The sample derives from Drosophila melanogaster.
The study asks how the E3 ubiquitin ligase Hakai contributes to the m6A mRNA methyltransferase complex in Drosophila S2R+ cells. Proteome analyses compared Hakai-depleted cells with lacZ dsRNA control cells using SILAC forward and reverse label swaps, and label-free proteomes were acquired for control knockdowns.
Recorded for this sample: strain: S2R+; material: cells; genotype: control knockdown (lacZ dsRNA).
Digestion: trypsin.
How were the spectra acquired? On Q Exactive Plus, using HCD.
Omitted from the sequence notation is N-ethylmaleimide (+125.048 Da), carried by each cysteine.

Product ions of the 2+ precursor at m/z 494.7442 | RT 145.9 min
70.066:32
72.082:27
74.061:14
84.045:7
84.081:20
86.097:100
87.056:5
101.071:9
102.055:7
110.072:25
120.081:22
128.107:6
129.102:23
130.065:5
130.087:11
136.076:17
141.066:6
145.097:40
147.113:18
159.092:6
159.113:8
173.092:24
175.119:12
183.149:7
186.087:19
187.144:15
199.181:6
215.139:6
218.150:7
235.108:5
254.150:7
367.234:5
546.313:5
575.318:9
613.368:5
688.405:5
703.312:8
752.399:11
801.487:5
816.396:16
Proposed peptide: TALN(deam)M(ox)FFK, 55%; or other, 45%
Labelled peaks:
147.113: y1
703.312: y5
816.396: y6
173.092: b2
129.102: y1-H2O
130.087: y1-NH3
752.399: y6-CH4SO
74.061: a1
145.097: a2
84.081: immonium K-NH3
86.097: immonium L/I
120.081: immonium F